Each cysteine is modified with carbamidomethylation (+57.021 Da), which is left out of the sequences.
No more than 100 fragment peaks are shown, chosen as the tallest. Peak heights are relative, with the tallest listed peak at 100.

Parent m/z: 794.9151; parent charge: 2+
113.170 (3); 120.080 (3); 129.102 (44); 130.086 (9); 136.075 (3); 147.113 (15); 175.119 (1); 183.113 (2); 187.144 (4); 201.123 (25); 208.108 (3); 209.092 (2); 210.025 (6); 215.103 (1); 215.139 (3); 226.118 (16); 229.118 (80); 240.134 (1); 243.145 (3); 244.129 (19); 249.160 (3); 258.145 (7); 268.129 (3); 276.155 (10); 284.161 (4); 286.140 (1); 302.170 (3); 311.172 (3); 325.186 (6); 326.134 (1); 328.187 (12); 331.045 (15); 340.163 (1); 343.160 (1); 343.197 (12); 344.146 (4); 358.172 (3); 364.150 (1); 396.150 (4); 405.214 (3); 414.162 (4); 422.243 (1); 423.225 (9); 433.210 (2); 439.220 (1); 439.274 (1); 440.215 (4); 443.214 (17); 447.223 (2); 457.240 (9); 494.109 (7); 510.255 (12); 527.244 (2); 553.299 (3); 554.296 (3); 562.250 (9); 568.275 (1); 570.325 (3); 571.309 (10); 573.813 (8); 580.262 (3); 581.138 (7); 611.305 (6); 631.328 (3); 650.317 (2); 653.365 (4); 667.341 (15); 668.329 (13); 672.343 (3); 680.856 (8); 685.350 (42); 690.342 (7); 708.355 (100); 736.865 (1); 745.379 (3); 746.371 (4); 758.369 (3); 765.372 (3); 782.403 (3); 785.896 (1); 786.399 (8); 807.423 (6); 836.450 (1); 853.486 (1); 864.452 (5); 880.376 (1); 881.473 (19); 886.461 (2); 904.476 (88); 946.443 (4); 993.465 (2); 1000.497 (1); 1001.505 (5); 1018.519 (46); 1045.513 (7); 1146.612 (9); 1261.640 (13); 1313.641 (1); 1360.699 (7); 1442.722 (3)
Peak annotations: 147.113 -> y1 +K, 276.155 -> y2 +E, 423.225 -> y3 +F, 510.255 -> y4 +S, 611.305 -> y5 +T, 708.355 -> y6 +P, 807.423 -> y7 +V, 904.476 -> y8 +P, 1018.519 -> y9 +N, 1146.612 -> y10 +K, 573.813 -> y10(2+), 1261.640 -> y11 +D, 631.328 -> y11(2+), 1360.699 -> y12 +V, 680.856 -> y12(2+), 745.379 -> y13(2+) +E, 229.118 -> b2 +VE, 328.187 -> b3 +V, 443.214 -> b4 +D, 571.309 -> b5 +K, 685.350 -> b6 +N, 782.403 -> b7 +P, 881.473 -> b8 +V, 1442.722 -> b13, 129.102 -> y1-H2O, 130.086 -> y1-NH3, 258.145 -> y2-H2O, 405.214 -> y3-H2O, 690.342 -> y6-H2O, 886.461 -> y8-H2O, 672.343 -> y12-NH3(2+), 736.865 -> y13-NH3(2+), 553.299 -> b5-H2O, 667.341 -> b6-H2O, 668.329 -> b6-NH3, 765.372 -> b7-NH3, 864.452 -> b8-NH3, 201.123 -> a2, 786.399 -> p-NH3(2+), 215.103 -> int. VD, 243.145 -> int. KN, 244.129 -> int. DK, 268.129 -> int. PTS-H2O, 286.140 -> int. PTS, 311.172 -> int. NPV, 326.134 -> int. EVD-H2O, 343.197 -> int. VDK, 344.146 -> int. EVD, 358.172 -> int. DKN, 364.150 -> int. SFE, 433.210 -> int. PTSF, 457.240 -> int. VDKN, 562.250 -> int. PTSFE, 120.080 -> immonium F
Sequences that fit:
  VEVDKNPVPTSFEK, very high
Error: +0.8 ppm
Explained intensity: 82%
Backbone bonds with an ion: 13 of 13
Observed mass: 1587.816 Da
Residues the ladder does not order: none

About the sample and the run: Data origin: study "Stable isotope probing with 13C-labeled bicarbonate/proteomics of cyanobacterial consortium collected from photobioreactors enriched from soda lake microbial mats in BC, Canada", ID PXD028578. Sampled organism(s): Phormidium sp. OSCR. Sample details: material: cell pellet; treatment: 13C-bicarbonate (2% 13C); setting: stirred photobioreactor, 16:8 h light:dark. Enzyme used for proteolysis: trypsin. Precursors were fragmented using HCD; instrument: Q Exactive.